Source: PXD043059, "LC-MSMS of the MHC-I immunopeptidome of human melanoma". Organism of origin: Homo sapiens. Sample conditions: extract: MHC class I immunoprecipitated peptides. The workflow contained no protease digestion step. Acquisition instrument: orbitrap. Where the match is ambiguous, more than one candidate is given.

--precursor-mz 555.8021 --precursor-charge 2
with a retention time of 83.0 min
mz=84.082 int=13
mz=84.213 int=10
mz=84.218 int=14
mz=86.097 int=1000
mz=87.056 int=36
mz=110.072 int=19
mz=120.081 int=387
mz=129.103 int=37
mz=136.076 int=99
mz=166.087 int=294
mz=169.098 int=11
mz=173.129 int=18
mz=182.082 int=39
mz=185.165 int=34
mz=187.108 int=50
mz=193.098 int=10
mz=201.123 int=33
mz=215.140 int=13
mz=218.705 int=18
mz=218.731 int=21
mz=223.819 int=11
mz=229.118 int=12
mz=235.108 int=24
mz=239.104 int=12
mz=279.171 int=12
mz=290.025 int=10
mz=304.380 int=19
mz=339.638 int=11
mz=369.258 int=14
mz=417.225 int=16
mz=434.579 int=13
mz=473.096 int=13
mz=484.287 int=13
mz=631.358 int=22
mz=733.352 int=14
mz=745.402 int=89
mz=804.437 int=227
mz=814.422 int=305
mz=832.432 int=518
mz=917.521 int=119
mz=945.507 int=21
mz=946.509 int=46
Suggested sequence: LVRDFNSIF
Chance of being right: 99%
PTMs: none
Elemental formula: C52H79N13O14
Mass error: +2.4 ppm
Cleavages seen: 6 of 8
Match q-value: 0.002
From protein: HCLS1-associated protein X-1 (HAX1, O00165)
Taxon: Homo sapiens
Residues the ladder does not order: L1-R3
Peak assignments:
mz=84.082 int=13 <?>
mz=84.213 int=10 <?>
mz=84.218 int=14 <?>
mz=86.097 int=1000 <imm. L/I>
mz=87.056 int=36 <imm. N>
mz=110.072 int=19 <?>
mz=120.081 int=387 <imm. F>
mz=129.103 int=37 <?>
mz=136.076 int=99 <?>
mz=166.087 int=294 <y1>
mz=169.098 int=11 <?>
mz=173.129 int=18 <internal-SI-CO>
mz=182.082 int=39 <?>
mz=185.165 int=34 <a2>
mz=187.108 int=50 <?>
mz=193.098 int=10 <?>
mz=201.123 int=33 <internal-SI>
mz=215.140 int=13 <?>
mz=218.705 int=18 <?>
mz=218.731 int=21 <?>
mz=223.819 int=11 <?>
mz=229.118 int=12 <?>
mz=235.108 int=24 <?>
mz=239.104 int=12 <?>
mz=279.171 int=12 <y2>
mz=290.025 int=10 <?>
mz=304.380 int=19 <?>
mz=339.638 int=11 <?>
mz=369.258 int=14 <b3>
mz=417.225 int=16 <?>
mz=434.579 int=13 <?>
mz=473.096 int=13 <?>
mz=484.287 int=13 <b4>
mz=631.358 int=22 <b5>
mz=733.352 int=14 <?>
mz=745.402 int=89 <b6>
mz=804.437 int=227 <a7>
mz=814.422 int=305 <b7-H2O>
mz=832.432 int=518 <b7>
mz=917.521 int=119 <a8>
mz=945.507 int=21 <b8>
mz=946.509 int=46 <?>